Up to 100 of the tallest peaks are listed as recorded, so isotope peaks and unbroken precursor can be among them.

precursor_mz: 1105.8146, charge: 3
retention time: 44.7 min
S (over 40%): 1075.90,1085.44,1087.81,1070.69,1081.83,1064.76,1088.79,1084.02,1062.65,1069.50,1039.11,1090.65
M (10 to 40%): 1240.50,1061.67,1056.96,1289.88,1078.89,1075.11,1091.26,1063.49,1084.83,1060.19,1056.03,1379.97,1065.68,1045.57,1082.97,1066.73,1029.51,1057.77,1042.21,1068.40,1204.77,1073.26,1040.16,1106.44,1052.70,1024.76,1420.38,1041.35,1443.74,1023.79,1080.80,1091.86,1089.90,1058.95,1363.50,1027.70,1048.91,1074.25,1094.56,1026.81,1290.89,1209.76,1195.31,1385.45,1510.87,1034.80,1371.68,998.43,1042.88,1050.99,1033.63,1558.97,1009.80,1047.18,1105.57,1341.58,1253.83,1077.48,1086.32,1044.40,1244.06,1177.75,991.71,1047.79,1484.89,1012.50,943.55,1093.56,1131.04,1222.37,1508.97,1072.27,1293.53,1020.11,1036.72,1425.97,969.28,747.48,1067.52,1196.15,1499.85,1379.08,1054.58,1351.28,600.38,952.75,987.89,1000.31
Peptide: TVM[+15.9949]ENFVAFVDKC[+57.0215]C[+57.0215]AADDKEAC[+47.9847]FAVEGPK
P(correct): 85%
Alternatives: something else (15%)
Calculated mass: 3314.4240 Da; Intensity explained: 16%; Bonds covered: 15 of 28; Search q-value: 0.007; Source protein: Albumin (ALB, P02769); Residues: 569-597; Protein's organism: Bos taurus; Neutral mass: 3314.422 Da; Stretches of unproven order: T1-V2, N5-F6, D11-D17, K19-E20, A24-V25, E26-K29
Marked peaks: 600.38 = y6; 747.48 = y7 +F; 969.28 = y9 +AC[+47.9847]; 1341.58 = y12 +DKE; 1081.83 = y19^2; 1131.04 = y20^2 +V; 1204.77 = y21^2 +F; 1240.50 = y22^2 +A; 1289.88 = y23^2 +V; 1420.38 = y25^2 +NF; 1484.89 = y26^2 +E; 1039.11 = y27^3 +M[+15.9949]; 987.89 = b17^2; 1045.57 = b18^2 +D; 1209.76 = b21^2 +KEA; 1443.74 = b25^2

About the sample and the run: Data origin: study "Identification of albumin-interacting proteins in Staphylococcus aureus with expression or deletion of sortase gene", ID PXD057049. Organism(s): Staphylococcus aureus. Experimental condition: genotype: wild type; treatment: albumin bait; extract: albumin pull-down. For digestion, trypsin was used. Acquired on LTQ Orbitrap Elite with CID. MS2 resolution: low (0.5 m/z tolerance).